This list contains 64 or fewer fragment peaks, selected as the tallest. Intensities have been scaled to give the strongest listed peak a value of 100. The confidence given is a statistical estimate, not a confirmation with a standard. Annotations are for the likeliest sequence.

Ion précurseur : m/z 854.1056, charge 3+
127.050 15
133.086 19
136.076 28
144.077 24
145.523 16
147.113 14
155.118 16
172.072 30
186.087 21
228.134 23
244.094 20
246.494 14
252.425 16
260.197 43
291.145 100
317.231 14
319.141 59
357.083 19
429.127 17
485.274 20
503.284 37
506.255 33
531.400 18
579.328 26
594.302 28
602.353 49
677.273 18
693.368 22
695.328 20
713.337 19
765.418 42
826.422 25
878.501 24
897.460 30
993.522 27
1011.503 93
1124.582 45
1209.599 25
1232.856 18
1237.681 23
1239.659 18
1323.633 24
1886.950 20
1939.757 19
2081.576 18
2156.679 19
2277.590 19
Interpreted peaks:
mz,ion
147.113,y(1)
260.197,y(2)
503.284,y(4)
602.353,y(5)
765.418,y(6)
878.501,y(7)
993.522,y(8)
1209.599,y(10)
1323.633,y(11)
172.072,b(1)
319.141,b(2)
713.337,b(6)
826.422,b(7)
897.460,b(8)
1011.503,b(9)
506.255,b(9)++
1124.582,b(10)
1237.681,b(11)
485.274,y(4)-H2O
695.328,b(6)-H2O
144.077,a(1)
291.145,a(2)
186.087,AN internal
228.134,NI internal
244.094,QD internal
136.076,imm. Y
Candidate peptides:
1) (cam)-NFVASHIANILNSEDLYVQDLK: 0.90
Calculated mass: 2559.2969 Da | Mass error: -0.8 ppm | Share of listed intensity explained: 70% | Cleavages seen: 16 of 21 | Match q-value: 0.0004 | Measured neutral mass: 2559.295 Da | Order not shown by the fragments: V3-H6, S13-E14, Q19-D20

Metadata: The digest was prepared with trypsin. Acquired on Q Exactive.